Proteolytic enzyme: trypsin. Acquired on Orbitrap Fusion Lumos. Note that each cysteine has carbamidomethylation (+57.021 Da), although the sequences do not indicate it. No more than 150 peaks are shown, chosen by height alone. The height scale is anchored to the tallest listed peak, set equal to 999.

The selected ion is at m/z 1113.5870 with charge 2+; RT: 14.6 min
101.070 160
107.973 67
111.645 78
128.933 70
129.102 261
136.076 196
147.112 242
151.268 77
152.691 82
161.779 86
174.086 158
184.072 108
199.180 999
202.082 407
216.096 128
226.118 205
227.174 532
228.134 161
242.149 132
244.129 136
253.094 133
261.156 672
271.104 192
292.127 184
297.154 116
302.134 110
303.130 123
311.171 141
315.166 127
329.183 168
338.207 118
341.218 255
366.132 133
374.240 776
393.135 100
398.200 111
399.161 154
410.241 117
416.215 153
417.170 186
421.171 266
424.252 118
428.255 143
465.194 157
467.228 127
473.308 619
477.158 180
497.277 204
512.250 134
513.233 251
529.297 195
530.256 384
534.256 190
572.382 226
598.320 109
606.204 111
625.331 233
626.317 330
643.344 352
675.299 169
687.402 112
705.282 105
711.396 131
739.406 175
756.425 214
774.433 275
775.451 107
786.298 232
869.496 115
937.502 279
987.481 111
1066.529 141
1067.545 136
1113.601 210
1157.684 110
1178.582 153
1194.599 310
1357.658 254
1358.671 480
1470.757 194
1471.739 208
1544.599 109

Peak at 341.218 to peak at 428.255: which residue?
Taking the difference yields 87.037, in agreement with serine (S), residue mass 87.032.

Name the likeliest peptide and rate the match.
1) LINSSQLLYQEYSDVVLNK - 99%

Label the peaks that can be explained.
101.070 → Q immonium
129.102 → y1-H2O
136.076 → Y immonium
147.112 → y1
174.086 → int. NS-CO
184.072 → int. NS-H2O
199.180 → a2
202.082 → int. NS
216.096 → int. SQ
227.174 → b2
228.134 → int. IN
242.149 → int. QL
244.129 → y2-NH3
261.156 → y2
292.127 → int. YQ
297.154 → int. INS-H2O
302.134 → int. SDV
303.130 → int. SSQ
311.171 → int. SQL-H2O
315.166 → int. INS
329.183 → int. SQL
341.218 → b3
366.132 → int. YSD
374.240 → y3
410.241 → b4-H2O
416.215 → int. SSQL
417.170 → int. NSSQ
421.171 → int. YQE
428.255 → b4
465.194 → int. YSDV
473.308 → y4
497.277 → b5-H2O
534.256 → int. LYQE
572.382 → y5
625.331 → b6-H2O
626.317 → b6-NH3
643.344 → b6
687.402 → y6
739.406 → b7-NH3
756.425 → b7
774.433 → y7
869.496 → b8
937.502 → y8
1066.529 → y9
1194.599 → y10
1357.658 → y11
1470.757 → y12

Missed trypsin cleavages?
Missed cleavages: none.

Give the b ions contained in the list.
b2, b3, b4, b6, b7 and b8.

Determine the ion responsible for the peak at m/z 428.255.
m/z: 428.255 | Ion: b4 | Description: the first 4 residues (LINS), charge 1+